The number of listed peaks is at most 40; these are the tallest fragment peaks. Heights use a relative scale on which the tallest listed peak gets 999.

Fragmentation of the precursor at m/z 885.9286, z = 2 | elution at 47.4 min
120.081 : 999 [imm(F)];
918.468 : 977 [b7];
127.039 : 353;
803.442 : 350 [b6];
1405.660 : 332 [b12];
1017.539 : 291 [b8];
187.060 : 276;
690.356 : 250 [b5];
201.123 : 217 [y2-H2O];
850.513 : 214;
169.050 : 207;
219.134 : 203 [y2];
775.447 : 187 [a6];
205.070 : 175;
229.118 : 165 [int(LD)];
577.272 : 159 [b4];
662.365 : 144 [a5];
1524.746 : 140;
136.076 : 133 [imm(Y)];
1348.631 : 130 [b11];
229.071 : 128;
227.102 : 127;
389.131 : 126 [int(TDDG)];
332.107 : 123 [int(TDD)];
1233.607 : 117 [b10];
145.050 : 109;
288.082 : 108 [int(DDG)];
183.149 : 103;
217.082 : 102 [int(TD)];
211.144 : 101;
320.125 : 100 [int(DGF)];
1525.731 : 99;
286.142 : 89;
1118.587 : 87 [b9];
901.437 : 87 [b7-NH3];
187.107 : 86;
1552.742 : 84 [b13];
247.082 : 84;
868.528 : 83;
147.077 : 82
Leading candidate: REYQLLDVTDDGFLS
Confidence in the match: 99%
Chemical formula: C78H119N19O28
Bond coverage: 10 of 14
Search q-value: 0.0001
Measured neutral mass: 1769.843 Da
Termini: one end was not made by the enzyme

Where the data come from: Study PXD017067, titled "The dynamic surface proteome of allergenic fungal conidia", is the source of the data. Experimental condition: organism: Alternaria alternata; material: resting conidia. Digestion enzyme: trypsin. For these measurements the instrument was Q Exactive.